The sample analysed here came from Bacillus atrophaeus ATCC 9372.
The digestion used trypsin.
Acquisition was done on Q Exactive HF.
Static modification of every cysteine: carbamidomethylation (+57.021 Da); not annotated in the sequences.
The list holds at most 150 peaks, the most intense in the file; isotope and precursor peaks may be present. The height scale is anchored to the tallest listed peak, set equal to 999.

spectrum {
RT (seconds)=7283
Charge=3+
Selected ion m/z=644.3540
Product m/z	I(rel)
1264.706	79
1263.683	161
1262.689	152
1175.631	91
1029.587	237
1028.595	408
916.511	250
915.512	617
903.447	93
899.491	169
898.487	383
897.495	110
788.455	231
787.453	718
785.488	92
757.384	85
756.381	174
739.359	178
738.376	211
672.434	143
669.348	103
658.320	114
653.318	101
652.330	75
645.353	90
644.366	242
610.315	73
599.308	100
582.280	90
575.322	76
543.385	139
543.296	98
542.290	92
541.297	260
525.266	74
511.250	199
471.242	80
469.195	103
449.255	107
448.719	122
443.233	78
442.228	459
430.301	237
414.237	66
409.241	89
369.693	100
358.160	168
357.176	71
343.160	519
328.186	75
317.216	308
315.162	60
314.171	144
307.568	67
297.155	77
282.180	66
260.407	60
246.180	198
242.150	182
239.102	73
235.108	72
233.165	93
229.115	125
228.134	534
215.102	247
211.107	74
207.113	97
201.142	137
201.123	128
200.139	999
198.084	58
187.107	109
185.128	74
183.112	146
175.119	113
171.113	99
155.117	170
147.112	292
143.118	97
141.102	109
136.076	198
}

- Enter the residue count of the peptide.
  It has 17 residues.

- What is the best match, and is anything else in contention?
  NIDVVQSFLQDELLAVK [99%]

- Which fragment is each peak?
  m/z 200.139: a2
m/z 787.453: y7
m/z 915.512: y8
m/z 228.134: b2
m/z 343.160: b3
m/z 442.228: b4
m/z 1028.595: y9
m/z 898.487: y8-NH3
m/z 317.216: y3
m/z 147.112: y1
m/z 541.297: b5
m/z 916.511: y8 13C
m/z 215.102: internal-DV
m/z 430.301: y4
m/z 788.455: y7 13C
m/z 738.376: b7-H2O
m/z 246.180: y2
m/z 242.150: internal-LQ
m/z 739.359: b7-NH3
m/z 756.381: b7
m/z 899.491: y8-NH3 13C
m/z 358.160: internal-DEL
m/z 1263.683: y11 13C
m/z 1262.689: y11
m/z 314.171: internal-DVV
m/z 543.385: y5
m/z 201.142: a2 13C
m/z 201.123: internal-ID-CO
m/z 229.115: internal-ID
m/z 897.495: y8-H2O
m/z 187.107: internal-DV-CO
m/z 449.255: y8-H2O++
m/z 669.348: b6
m/z 171.113: internal-AV
m/z 207.113: internal-SF-CO
m/z 143.118: internal-AV-CO
m/z 903.447: b8
m/z 757.384: b7 13C
m/z 471.242: internal-DELL
m/z 443.233: b4 13C
m/z 652.330: b6-NH3
m/z 328.186: internal-IDV
m/z 185.128: internal-LA
m/z 211.107: b2-NH3
m/z 235.108: internal-SF
m/z 357.176: internal-LQD
m/z 315.162: a3

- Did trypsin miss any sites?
  No missed cleavages.

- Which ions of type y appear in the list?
  y1, y2, y3, y4, y5, y7, y8, y9 and y11.

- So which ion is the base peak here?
  That's a2 at m/z 200.139, in other words the first 2 residues (NI), charge 1+, minus CO.

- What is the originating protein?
  cysteine-S-conjugate beta-lyase (BATR1942_13565, A0ABN3ZDB3), residues 298 to 314.